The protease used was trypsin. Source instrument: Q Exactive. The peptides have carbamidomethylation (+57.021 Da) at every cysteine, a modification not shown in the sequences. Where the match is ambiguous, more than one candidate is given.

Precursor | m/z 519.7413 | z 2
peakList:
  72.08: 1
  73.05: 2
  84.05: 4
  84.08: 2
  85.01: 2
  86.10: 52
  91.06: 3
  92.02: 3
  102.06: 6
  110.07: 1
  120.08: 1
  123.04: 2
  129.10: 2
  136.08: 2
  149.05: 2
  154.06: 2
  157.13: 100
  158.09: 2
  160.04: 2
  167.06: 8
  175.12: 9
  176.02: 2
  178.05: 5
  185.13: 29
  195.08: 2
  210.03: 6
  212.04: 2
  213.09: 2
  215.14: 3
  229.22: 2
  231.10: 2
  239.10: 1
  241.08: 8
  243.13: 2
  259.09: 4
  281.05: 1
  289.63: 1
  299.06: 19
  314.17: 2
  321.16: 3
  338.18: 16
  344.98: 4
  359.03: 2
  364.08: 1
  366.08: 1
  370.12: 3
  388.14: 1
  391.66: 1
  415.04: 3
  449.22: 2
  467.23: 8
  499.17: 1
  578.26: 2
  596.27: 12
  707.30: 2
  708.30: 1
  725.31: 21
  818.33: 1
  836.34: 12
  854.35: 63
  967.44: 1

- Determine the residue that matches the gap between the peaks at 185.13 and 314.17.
  Observed difference: 129.04. Matching residue: glutamate (E). Residue mass: 129.04.

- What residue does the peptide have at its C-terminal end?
  That is arginine (R).

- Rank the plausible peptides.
  * AIEEEEYR | 99%

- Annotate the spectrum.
  175.12,y1 +R
338.18,y2 +Y
467.23,y3 +E
596.27,y4 +E
725.31,y5 +E
854.35,y6 +E
967.44,y7 +I
185.13,b2 +AI
314.17,b3 +E
158.09,y1-NH3
321.16,y2-NH3
449.22,y3-H2O
578.26,y4-H2O
289.63,y4-H2O++
707.30,y5-H2O
836.34,y6-H2O
157.13,a2
215.14,internal IE-CO
231.10,internal EE-CO
241.08,internal EE-H2O
243.13,internal IE
259.09,internal EE
370.12,internal EEE-H2O
388.14,internal EEE
84.05,imm E-H2O
86.10,imm L/I
102.06,imm E
136.08,imm Y